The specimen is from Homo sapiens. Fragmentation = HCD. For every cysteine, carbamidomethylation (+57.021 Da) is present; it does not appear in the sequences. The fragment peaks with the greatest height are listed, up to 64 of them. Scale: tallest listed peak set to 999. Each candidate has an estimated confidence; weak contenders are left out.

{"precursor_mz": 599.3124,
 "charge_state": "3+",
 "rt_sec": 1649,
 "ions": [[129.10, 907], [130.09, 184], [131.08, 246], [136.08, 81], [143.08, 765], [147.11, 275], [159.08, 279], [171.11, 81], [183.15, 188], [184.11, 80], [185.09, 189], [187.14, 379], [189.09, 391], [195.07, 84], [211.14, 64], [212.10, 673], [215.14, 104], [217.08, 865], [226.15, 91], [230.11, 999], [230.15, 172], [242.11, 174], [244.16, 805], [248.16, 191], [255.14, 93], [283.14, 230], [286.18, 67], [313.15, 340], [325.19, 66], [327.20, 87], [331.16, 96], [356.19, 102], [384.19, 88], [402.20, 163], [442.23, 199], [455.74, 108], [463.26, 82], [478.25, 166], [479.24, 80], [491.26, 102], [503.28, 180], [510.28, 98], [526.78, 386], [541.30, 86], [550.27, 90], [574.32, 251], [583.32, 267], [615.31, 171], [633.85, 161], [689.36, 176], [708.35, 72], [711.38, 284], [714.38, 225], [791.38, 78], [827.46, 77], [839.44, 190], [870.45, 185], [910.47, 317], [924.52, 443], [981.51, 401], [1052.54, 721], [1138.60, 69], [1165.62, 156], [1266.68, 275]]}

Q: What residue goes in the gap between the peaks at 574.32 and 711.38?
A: The two peaks differ by 137.06; this matches histidine (H), residue mass 137.06.

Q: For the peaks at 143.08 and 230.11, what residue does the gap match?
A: The gap comes to 87.03. The residue that fits is serine (S), residue mass 87.03.

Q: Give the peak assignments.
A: 147.11 is y1 +K; 244.16 is y2 +P; 503.28 is y5 +AST; 574.32 is y6 +A; 711.38 is y7 +H; 356.19 is y7^2; 839.44 is y8 +Q; 910.47 is y9 +A; 455.74 is y9^2; 981.51 is y10 +A; 491.26 is y10^2; 1052.54 is y11 +A; 526.78 is y11^2; 1165.62 is y12 +I; 583.32 is y12^2; 1266.68 is y13 +T; 633.85 is y13^2; 143.08 is b2 +AA; 230.11 is b3 +S; 402.20 is b5 +AT; 129.10 is y1-H2O; 130.09 is y1-NH3; 226.15 is y2-H2O; 327.20 is y3-H2O; 689.36 is y14-NH3^2; 212.10 is b3-H2O; 283.14 is b4-H2O; 384.19 is b5-H2O; 131.08 is int. AS-CO; 159.08 is int. AS; 187.14 is int. TI-CO; 189.09 is int. ST; 215.14 is int. TI; 286.18 is int. TIA; 313.15 is int. TQT-H2O; 331.16 is int. TQT

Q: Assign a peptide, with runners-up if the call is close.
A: AASATQTIAAAQHAASTPK
Confidence: 99%
Not ruled out: none close
Further peaks fit a co-eluting peptide: SEIPTKDVPIVHTETK (3+, m/z 598.66): 217.08 is b2; 248.16 is y2; 478.25 is y4; 615.31 is y5; 714.38 is y6; 827.46 is y7; 870.45 is b8; 924.52 is y8; 1138.60 is y10